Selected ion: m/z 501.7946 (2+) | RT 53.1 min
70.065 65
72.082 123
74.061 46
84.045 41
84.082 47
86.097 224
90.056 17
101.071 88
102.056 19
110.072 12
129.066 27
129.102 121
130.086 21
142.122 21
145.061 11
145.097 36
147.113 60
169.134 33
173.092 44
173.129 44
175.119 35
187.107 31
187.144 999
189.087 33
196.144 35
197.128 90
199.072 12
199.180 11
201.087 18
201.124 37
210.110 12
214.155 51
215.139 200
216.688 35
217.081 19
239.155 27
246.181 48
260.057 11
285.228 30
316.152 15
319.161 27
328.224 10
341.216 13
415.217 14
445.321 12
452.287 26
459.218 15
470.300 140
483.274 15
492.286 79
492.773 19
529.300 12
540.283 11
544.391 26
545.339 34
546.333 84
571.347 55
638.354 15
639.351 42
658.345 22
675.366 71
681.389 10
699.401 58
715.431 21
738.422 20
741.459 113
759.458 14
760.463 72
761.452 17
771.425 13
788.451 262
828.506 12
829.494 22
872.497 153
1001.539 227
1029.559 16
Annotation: 90.06: y1 | 319.16: y3 | 546.33: y5 | 675.37: y6 | 788.45: y7 | 215.14: b2 | 328.22: b3 | 201.09: y2-NH3 | 529.30: y5-NH3 | 658.35: y6-NH3 | 771.43: y7-NH3 | 197.13: b2-H2O | 74.06: a1 | 187.14: a2 | 173.13: VT-CO internal | 201.12: VT internal | 470.30: LEKV internal | 72.08: immonium V | 84.05: immonium E-H2O | 84.08: immonium K-NH3 | 86.10: immonium L/I | 101.07: immonium Q | 102.06: immonium E
Call: TILEKVTQA
Confidence: 0.95
Mods: none; Calculated mass: 1001.5757 Da; Mass error: -1.1 ppm; Share of listed intensity explained: 57%; Backbone bonds with an ion: 5 of 8; Organism: Homo sapiens; Order not shown by the fragments: T1-I2, K5-V6, T7-Q8

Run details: Derived from Homo sapiens. Sample details: extract: MHC class I immunoprecipitated peptides. The analysis was done without digesting the sample with a protease. Acquisition was done on orbitrap.